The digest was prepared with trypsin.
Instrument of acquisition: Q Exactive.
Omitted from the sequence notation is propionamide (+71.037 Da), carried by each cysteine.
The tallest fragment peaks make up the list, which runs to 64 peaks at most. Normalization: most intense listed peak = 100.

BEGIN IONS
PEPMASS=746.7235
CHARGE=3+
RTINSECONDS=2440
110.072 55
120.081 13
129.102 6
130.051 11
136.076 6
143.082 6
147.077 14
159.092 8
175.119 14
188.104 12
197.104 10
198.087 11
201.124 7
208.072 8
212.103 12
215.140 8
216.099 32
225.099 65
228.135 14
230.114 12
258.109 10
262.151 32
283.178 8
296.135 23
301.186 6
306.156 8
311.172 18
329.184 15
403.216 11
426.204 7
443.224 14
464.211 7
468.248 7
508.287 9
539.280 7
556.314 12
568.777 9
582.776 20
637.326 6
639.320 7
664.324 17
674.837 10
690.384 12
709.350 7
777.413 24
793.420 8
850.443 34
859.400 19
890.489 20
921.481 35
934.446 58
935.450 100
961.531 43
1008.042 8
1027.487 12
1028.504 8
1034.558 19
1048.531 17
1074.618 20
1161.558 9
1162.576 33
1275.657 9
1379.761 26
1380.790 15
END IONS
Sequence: SHASSEFIPAHIAILTVSDSR, probability 99%
Precursor mass error: +2.1 ppm | Explained intensity: 41% | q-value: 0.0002
What each peak is:
mz,ion
110.07,imm(H)
120.08,imm(F)
175.12,y1
197.10,a2
225.10,b2
262.15,y2
296.14,b3
306.16,internal-PAH
464.21,y4
582.78,b11++
639.32,b12++
664.32,y6
674.84,b13++
690.38,y13++
777.41,y7
859.40,b8
890.49,y8
961.53,y9
1027.49,b10
1074.62,y10
1379.76,y13
Further peaks fit a co-eluting peptide: GATVELAGGVEGYLR (2+, m/z 746.40): b3 230.11, b4 329.18, y4 508.29, y7 793.42, y8 850.44, y9 921.48, y10 1034.56